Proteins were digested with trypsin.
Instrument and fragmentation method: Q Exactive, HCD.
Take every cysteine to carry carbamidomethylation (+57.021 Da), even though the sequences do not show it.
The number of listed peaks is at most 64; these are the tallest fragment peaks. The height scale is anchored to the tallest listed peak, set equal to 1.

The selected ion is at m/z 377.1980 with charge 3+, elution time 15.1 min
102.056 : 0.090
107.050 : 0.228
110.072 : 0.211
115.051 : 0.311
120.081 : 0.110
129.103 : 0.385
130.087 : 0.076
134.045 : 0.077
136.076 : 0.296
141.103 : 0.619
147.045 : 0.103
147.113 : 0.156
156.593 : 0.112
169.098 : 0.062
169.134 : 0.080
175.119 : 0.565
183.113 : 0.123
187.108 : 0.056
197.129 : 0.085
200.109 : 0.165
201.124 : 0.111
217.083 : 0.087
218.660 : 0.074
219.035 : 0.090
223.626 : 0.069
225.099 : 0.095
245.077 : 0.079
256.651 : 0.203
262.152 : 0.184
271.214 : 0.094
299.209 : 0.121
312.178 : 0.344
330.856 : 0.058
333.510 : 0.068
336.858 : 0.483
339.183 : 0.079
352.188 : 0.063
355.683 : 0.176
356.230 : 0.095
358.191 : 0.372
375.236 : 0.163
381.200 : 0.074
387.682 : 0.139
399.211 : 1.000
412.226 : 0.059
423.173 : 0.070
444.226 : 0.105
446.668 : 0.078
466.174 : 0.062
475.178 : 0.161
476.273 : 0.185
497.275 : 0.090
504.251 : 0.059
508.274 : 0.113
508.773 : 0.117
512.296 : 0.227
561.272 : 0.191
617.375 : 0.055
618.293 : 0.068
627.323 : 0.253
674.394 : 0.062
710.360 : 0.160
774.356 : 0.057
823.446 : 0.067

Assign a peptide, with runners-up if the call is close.
K(gg)LM(ox)DLSHR
Reliability: 0.99
Could also be: n/a

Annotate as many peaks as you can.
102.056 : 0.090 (unknown)
107.050 : 0.228 (unknown)
110.072 : 0.211 (Imm-H)
115.051 : 0.311 (unknown)
120.081 : 0.110 (unknown)
129.103 : 0.385 (unknown)
130.087 : 0.076 (unknown)
134.045 : 0.077 (unknown)
136.076 : 0.296 (unknown)
141.103 : 0.619 (unknown)
147.045 : 0.103 (unknown)
147.113 : 0.156 (unknown)
156.593 : 0.112 (y2++)
169.098 : 0.062 (unknown)
169.134 : 0.080 (unknown)
175.119 : 0.565 (y1+)
183.113 : 0.123 (unknown)
187.108 : 0.056 (unknown)
197.129 : 0.085 (unknown)
200.109 : 0.165 (y3++)
201.124 : 0.111 (unknown)
217.083 : 0.087 (unknown)
218.660 : 0.074 (unknown)
219.035 : 0.090 (unknown)
223.626 : 0.069 (unknown)
225.099 : 0.095 (unknown)
245.077 : 0.079 (unknown)
256.651 : 0.203 (y4++)
262.152 : 0.184 (unknown)
271.214 : 0.094 (unknown)
299.209 : 0.121 (unknown)
312.178 : 0.344 (y2+)
330.856 : 0.058 (unknown)
333.510 : 0.068 (unknown)
336.858 : 0.483 (unknown)
339.183 : 0.079 (unknown)
352.188 : 0.063 (unknown)
355.683 : 0.176 (y6-CH4SO++)
356.230 : 0.095 (b2+)
358.191 : 0.372 (unknown)
375.236 : 0.163 (unknown)
381.200 : 0.074 (y3-H2O+)
387.682 : 0.139 (y6++)
399.211 : 1.000 (y3+)
412.226 : 0.059 (y7-CH4SO++)
423.173 : 0.070 (unknown)
444.226 : 0.105 (y7++)
446.668 : 0.078 (unknown)
466.174 : 0.062 (unknown)
475.178 : 0.161 (unknown)
476.273 : 0.185 (unknown)
497.275 : 0.090 (unknown)
504.251 : 0.059 (unknown)
508.274 : 0.113 (unknown)
508.773 : 0.117 (unknown)
512.296 : 0.227 (y4+)
561.272 : 0.191 (unknown)
617.375 : 0.055 (unknown)
618.293 : 0.068 (b4+)
627.323 : 0.253 (y5+)
674.394 : 0.062 (unknown)
710.360 : 0.160 (y6-CH4SO+)
774.356 : 0.057 (y6+)
823.446 : 0.067 (y7-CH4SO+)

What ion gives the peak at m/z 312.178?
m/z 312.178 is due to y2+, that is, the last 2 residues (HR), charge 1+.

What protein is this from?
Nucleoporin p54 (NUP54, Q7Z3B4), residues 378 to 385.

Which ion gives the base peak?
m/z: 399.211 | Ion: y3+ | Description: the last 3 residues (SHR), charge 1+